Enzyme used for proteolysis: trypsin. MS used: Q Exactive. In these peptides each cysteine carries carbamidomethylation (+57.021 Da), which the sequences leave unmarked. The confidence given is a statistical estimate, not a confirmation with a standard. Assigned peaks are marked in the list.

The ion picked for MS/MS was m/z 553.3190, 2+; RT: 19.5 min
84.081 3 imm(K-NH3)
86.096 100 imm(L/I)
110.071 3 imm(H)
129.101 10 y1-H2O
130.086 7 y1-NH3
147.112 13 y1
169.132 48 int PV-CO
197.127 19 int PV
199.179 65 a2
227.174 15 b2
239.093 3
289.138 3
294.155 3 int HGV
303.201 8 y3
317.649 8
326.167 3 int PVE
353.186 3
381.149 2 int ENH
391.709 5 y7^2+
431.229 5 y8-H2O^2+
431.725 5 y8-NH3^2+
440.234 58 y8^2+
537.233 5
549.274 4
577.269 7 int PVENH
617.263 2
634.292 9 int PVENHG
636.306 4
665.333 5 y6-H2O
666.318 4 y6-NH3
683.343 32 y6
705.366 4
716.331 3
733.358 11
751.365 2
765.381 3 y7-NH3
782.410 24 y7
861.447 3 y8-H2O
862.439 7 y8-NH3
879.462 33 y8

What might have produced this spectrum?
1) ILPVENHGVK (confidence 99%)

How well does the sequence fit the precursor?
Against the calculated m/z of 553.3218, the error is -5.1 ppm.